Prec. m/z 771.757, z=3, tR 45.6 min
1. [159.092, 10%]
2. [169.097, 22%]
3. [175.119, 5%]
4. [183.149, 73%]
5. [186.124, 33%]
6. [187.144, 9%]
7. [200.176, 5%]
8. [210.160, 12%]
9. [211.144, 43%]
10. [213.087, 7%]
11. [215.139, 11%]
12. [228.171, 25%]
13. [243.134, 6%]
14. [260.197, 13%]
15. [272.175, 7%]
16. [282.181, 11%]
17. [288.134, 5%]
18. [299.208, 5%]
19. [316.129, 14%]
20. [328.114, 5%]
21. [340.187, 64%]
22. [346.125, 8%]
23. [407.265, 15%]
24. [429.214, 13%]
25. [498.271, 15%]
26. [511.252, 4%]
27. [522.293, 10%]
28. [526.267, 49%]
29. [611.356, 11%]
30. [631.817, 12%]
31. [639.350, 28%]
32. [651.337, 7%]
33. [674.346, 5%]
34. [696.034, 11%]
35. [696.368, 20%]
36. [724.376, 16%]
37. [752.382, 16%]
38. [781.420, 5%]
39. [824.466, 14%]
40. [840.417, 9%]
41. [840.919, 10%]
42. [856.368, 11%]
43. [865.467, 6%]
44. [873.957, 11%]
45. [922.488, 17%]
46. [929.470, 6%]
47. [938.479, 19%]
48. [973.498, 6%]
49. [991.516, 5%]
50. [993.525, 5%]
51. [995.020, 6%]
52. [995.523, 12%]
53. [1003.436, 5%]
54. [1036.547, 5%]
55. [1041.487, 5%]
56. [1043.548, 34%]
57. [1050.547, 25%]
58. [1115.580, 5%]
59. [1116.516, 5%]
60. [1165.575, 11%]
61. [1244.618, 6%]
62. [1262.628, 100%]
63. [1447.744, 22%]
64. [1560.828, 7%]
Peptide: KVPLEWIK(cam)PDGAGLTEDFIK - 90%
Mods: carbamidomethylation on K8; Chemical formula: C108H169N25O31; Theoretical neutral mass: 2312.2416 Da; Share of listed intensity explained: 75%; Backbone bonds with an ion: 17 of 19; Protein's organism: Acetivibrio thermocellus; Residues whose order the peaks leave open: K1-V2, I19-K20
Peak annotations:
1. [159.092, 10%] [immonium W]
2. [169.097, 22%] [?]
3. [175.119, 5%] [?]
4. [183.149, 73%] [?]
5. [186.124, 33%] [?]
6. [187.144, 9%] [LT-CO internal]
7. [200.176, 5%] [a2]
8. [210.160, 12%] [b2-H2O]
9. [211.144, 43%] [b2-NH3]
10. [213.087, 7%] [PD internal]
11. [215.139, 11%] [LT internal]
12. [228.171, 25%] [b2]
13. [243.134, 6%] [LE internal]
14. [260.197, 13%] [y2]
15. [272.175, 7%] [?]
16. [282.181, 11%] [?]
17. [288.134, 5%] [EW-CO internal]
18. [299.208, 5%] [IK(cam) internal]
19. [316.129, 14%] [EW internal]
20. [328.114, 5%] [TED-H2O internal]
21. [340.187, 64%] [PLE internal]
22. [346.125, 8%] [TED internal]
23. [407.265, 15%] [y3]
24. [429.214, 13%] [LEW internal]
25. [498.271, 15%] [?]
26. [511.252, 4%] [PDGAGL internal]
27. [522.293, 10%] [y4]
28. [526.267, 49%] [PLEW internal]
29. [611.356, 11%] [?]
30. [631.817, 12%] [y12^2]
31. [639.350, 28%] [PLEWI internal]
32. [651.337, 7%] [y5]
33. [674.346, 5%] [?]
34. [696.034, 11%] [y18^3]
35. [696.368, 20%] [y18^3 M+1]
36. [724.376, 16%] [y13^2]
37. [752.382, 16%] [y6]
38. [781.420, 5%] [?]
39. [824.466, 14%] [PLEWIK(cam) internal]
40. [840.417, 9%] [?]
41. [840.919, 10%] [?]
42. [856.368, 11%] [?]
43. [865.467, 6%] [y7]
44. [873.957, 11%] [y15^2]
45. [922.488, 17%] [y8]
46. [929.470, 6%] [y16-H2O^2]
47. [938.479, 19%] [y16^2]
48. [973.498, 6%] [?]
49. [991.516, 5%] [?]
50. [993.525, 5%] [y9]
51. [995.020, 6%] [y17^2]
52. [995.523, 12%] [y17^2 M+1]
53. [1003.436, 5%] [?]
54. [1036.547, 5%] [?]
55. [1041.487, 5%] [?]
56. [1043.548, 34%] [y18^2]
57. [1050.547, 25%] [y10]
58. [1115.580, 5%] [?]
59. [1116.516, 5%] [?]
60. [1165.575, 11%] [y11]
61. [1244.618, 6%] [y12-H2O]
62. [1262.628, 100%] [y12]
63. [1447.744, 22%] [y13]
64. [1560.828, 7%] [y14]

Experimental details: Experimental condition: organism: SEM1b microbial consortium (Ruminiclostridium thermocellum, Coprothermobacter proteolyticus, Methanothermobacter thermautotrophicus and others); material: cells from culture; medium: spruce cellulose medium; time: 23 h. Protease for the digest: trypsin. MS/MS on Q Exactive, fragmentation by HCD.